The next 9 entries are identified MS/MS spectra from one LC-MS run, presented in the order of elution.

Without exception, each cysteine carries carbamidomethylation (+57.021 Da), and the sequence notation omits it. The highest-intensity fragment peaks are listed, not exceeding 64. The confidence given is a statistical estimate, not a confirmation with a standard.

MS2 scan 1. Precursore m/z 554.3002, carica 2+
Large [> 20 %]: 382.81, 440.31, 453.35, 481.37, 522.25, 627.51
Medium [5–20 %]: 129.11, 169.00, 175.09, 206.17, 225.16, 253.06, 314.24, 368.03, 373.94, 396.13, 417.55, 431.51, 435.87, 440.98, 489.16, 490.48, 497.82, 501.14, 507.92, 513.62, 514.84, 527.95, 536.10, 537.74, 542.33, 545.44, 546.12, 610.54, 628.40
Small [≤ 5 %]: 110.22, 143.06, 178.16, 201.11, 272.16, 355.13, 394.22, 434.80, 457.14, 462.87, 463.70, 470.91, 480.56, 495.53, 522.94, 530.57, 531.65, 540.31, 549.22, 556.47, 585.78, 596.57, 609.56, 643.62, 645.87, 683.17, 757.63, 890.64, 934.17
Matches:
  LDDHPNLKR, 99%
Formula: C47H78N16O15 | Precursor error: +2.3 ppm | Order not shown by the fragments: N6-K8
Fragment annotation: 175.09 [y1], 530.57 [y4], 627.51 [y5], 382.81 [y6(2+)], 440.31 [y7(2+)], 497.82 [y8(2+)], 481.37 [b4], 610.54 [y5-17], 431.51 [y7-18(2+)], 201.11 [a2], 453.35 [a4], 545.44 [parent-18(2+)], 110.22 [imm(H)], 628.40 [y5+i]

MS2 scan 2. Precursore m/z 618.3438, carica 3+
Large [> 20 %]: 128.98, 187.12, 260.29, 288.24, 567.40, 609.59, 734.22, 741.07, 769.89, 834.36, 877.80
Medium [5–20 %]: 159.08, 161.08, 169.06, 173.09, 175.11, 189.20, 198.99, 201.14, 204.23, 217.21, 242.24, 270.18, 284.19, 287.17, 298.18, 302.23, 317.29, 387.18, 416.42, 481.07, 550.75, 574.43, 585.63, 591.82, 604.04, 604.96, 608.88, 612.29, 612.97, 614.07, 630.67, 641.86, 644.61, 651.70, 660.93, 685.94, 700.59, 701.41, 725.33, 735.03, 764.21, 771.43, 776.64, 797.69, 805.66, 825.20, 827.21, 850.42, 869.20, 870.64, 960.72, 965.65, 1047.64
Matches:
  VSEAPSHGKPVLLYDLK, 99%
Formula: C85H137N21O25 | Precursor error: +0.1 ppm | Order not shown by the fragments: P5-S6, H7-K9, P10-D15, L16-K17
Fragment annotation: 260.29 [y2], 960.72 [y8], 481.07 [y8(2+)], 641.86 [y11(2+)], 734.22 [y13(2+)], 769.89 [y14(2+)], 834.36 [y15(2+)], 877.80 [y16(2+)], 585.63 [y16(3+)], 187.12 [b2], 387.18 [b4], 797.69 [b15(2+)], 128.98 [y1-18], 242.24 [y2-18], 298.18 [b3-18], 288.24 [a3]

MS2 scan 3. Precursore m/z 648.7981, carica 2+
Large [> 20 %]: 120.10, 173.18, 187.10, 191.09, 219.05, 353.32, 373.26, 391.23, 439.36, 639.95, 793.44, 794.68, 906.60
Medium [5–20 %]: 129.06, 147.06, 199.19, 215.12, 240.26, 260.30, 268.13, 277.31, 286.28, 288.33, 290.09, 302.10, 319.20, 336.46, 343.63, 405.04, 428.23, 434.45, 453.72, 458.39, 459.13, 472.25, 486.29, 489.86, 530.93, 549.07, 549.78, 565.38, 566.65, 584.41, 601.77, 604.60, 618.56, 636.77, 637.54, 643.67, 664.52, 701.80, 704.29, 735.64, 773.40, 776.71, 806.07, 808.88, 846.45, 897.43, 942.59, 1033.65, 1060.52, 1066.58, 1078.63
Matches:
  AFATIEDDQMR, 99%
Formula: C54H85N15O20S | Precursor error: +0.0 ppm | Protein's organism: Methylorubrum extorquens | Order not shown by the fragments: A1-F2, Q9-R11
Fragment annotation: 434.45 [y3], 664.52 [y5], 793.44 [y6], 906.60 [y7], 1078.63 [y9], 219.05 [b2], 290.09 [b3], 391.23 [b4], 288.33 [y2-18], 1060.52 [y9-18], 373.26 [b4-18], 486.29 [b5-18], 191.09 [a2], 639.95 [parent-18(2+)], 120.10 [imm(F)]

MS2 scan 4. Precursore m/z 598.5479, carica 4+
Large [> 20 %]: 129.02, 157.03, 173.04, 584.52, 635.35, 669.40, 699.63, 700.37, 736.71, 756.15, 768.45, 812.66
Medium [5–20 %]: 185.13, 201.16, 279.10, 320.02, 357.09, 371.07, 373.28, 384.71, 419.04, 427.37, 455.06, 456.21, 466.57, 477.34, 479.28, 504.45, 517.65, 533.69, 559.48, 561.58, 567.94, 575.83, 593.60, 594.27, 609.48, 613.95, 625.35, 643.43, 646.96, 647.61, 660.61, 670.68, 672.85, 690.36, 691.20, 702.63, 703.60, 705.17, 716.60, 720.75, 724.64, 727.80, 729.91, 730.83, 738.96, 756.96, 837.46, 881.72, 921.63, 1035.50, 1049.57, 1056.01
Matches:
  ALKPDGGELLEERLDYDQKDS, 90%
Formula: C102H163N27O39 | Precursor error: +1.0 ppm | Order not shown by the fragments: A1-L2, K3-E8, E11-R13, L14-D17, Q18-S21
Fragment annotation: 477.34 [y4], 699.63 [y11(2+)], 756.15 [y12(2+)], 504.45 [y12(3+)], 812.66 [y13(2+)], 736.71 [y19(3+)], 185.13 [b2], 768.45 [b8], 384.71 [b8(2+)], 705.17 [b13(2+)], 157.03 [b3(2+) or a2], 594.27 [parent-18(4+)]

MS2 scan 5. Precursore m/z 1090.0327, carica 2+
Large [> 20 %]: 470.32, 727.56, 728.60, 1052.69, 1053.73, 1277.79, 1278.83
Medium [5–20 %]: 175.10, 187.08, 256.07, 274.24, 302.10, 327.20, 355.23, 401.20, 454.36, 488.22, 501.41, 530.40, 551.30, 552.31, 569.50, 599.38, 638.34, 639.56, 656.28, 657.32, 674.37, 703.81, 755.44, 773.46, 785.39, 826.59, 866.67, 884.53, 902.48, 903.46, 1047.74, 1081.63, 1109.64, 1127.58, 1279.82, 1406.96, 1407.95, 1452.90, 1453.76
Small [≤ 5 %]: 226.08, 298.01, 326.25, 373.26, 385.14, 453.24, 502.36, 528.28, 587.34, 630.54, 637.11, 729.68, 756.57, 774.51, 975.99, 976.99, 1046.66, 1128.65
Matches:
  GESVDGEVEPQPEVPEGGLVR, 99%
Formula: C92H147N25O36 | Precursor error: +3.1 ppm | Protein's organism: Methylorubrum extorquens | Order not shown by the fragments: G1-E2, S3-V4, G6-E7, P10-Q11, P12-E13, G17-V20
Fragment annotation: 175.10 [y1], 501.41 [y5], 630.54 [y6], 727.56 [y7], 826.59 [y8], 1052.69 [y10], 1277.79 [y12], 639.56 [y12(2+)], 1406.96 [y13], 187.08 [b2], 373.26 [b4], 488.22 [b5], 674.37 [b7], 773.46 [b8], 902.48 [b9], 1127.58 [b11], 1452.90 [b14], 256.07 [b3-18], 355.23 [b4-18], 470.32 [b5-18], 528.28 [b6-17], 656.28 [b7-18], 755.44 [b8-18], 884.53 [b9-18], 1109.64 [b11-18], 274.24 [b3 or y2], 502.36 [y5+i], 728.60 [y7+i], 756.57 [b8-18+i], 774.51 [b8+i], 903.46 [b9+i], 1053.73 [y10+i], 1128.65 [b11+i], 1278.83 [y12+i], 1407.95 [y13+i]

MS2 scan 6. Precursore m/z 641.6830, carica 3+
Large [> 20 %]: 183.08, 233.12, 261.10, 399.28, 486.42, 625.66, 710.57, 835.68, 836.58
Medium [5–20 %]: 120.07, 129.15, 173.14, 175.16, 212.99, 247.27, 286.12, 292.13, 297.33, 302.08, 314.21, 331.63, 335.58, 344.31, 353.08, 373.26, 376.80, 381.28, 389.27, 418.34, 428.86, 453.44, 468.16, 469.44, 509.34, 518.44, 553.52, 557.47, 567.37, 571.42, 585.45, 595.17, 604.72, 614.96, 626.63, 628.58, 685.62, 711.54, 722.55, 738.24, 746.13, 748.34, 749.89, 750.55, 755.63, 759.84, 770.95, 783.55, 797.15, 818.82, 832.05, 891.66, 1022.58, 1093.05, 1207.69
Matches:
  LFATAPDGESVPISLLHR, 99%
Formula: C87H139N23O26 | Precursor error: +0.5 ppm | Order not shown by the fragments: L1-F2, A3-T4, P6-D7, G8-V11, I13-L15, L16-H17
Fragment annotation: 175.16 [y1], 738.24 [y6], 835.68 [y7], 418.34 [y7(2+)], 1207.69 [y11], 710.57 [y13(2+)], 746.13 [y14(2+)], 832.05 [y16(2+)], 261.10 [b2], 749.89 [b15(2+)], 314.21 [b3-18], 233.12 [a2], 468.16 [y8(2+) or y13-18(3+)], 486.42 [b10-18(2+) or b5-18], 120.07 [imm(F)], 836.58 [y7+i]

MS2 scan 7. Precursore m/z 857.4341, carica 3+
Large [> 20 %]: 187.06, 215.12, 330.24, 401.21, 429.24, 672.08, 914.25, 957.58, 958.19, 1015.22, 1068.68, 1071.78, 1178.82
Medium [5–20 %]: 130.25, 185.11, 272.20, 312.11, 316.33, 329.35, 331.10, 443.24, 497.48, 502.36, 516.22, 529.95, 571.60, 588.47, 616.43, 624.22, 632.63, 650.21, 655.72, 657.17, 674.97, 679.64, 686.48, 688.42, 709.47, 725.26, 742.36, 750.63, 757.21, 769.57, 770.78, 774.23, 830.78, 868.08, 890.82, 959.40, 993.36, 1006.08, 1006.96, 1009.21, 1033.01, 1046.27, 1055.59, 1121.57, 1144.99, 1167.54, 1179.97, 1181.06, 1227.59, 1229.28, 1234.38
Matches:
  ITDVIDSDTAQLIAEEMGHTVRR, 99%
Formula: C107H180N32O39S | Precursor error: -0.1 ppm | Protein's organism: Methylorubrum extorquens | Order not shown by the fragments: D8-A10, Q11-M17, G18-R23
Fragment annotation: 725.26 [y6], 770.78 [y13(2+)], 914.25 [y16(2+)], 957.58 [y17(2+)], 1015.22 [y18(2+)], 1071.78 [y19(2+)], 1178.82 [y21(2+)], 1229.28 [y22(2+)], 215.12 [b2], 330.24 [b3], 429.24 [b4], 657.17 [b6], 1167.54 [y10-18], 1006.08 [y18-18(2+)], 312.11 [b3-18], 187.06 [a2], 401.21 [a4], 571.60 [y15(3+) or b11-18(2+)]

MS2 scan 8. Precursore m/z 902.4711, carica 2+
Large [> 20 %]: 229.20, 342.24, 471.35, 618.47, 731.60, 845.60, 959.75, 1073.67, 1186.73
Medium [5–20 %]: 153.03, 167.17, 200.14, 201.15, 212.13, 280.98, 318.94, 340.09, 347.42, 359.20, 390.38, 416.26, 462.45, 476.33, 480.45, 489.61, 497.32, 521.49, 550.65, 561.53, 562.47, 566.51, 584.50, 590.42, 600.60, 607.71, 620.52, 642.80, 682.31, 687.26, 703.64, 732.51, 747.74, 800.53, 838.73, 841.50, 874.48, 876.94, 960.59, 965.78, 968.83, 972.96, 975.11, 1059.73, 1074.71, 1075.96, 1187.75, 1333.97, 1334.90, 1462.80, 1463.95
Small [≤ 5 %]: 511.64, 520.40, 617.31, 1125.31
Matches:
  PMLEFLNPDSVVSSLR, 99%
Formula: C80H130N20O25S | Precursor error: +2.2 ppm | Order not shown by the fragments: P1-M2, P8-D9, S10-V11, S13-R16
Fragment annotation: 462.45 [y4], 561.53 [y5], 747.74 [y7], 959.75 [y9], 480.45 [y9(2+)], 1073.67 [y10], 1186.73 [y11], 1333.97 [y12], 1462.80 [y13], 229.20 [b2], 342.24 [b3], 471.35 [b4], 618.47 [b5], 731.60 [b6], 845.60 [b7], 600.60 [b5-18], 201.15 [a2], 590.42 [a5], 703.64 [a6], 732.51 [b6+i], 960.59 [y9+i], 1074.71 [y10+i], 1187.75 [y11+i], 1334.90 [y12+i], 1463.95 [y13+i]

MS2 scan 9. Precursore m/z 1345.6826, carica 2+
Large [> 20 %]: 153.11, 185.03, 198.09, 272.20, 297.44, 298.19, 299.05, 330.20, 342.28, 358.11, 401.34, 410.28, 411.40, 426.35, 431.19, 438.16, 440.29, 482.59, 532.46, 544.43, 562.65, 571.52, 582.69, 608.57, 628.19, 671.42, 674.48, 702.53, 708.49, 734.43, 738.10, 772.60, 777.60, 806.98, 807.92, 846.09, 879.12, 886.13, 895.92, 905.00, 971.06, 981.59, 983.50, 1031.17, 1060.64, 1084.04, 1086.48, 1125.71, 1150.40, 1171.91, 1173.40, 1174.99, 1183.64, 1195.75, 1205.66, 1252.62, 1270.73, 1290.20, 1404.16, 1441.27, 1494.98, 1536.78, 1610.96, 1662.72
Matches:
  LDITTLDGGSAGSVELNEAIYGLEPR, 90%
Formula: C116H188N30O43 | Precursor error: +2.2 ppm | Protein's organism: Methylorubrum extorquens | Order not shown by the fragments: L1-I3, L6-D7, G8-I20, G22-L23, P25-R26
Fragment annotation: 272.20 [y2], 401.34 [y3], 571.52 [y5], 734.43 [y6], 342.28 [b3], 544.43 [b5], 772.60 [b7], 1270.73 [b14-17]

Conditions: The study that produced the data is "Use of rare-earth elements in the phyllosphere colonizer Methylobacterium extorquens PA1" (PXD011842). The sample under study is from Methylorubrum extorquens PA1. Sample details: strain: PA1; material: bacterial cells. The sample was digested using trypsin. Acquisition details: instrument Orbitrap Fusion, fragmentation HCD. MS2 resolution: low (0.5 m/z tolerance).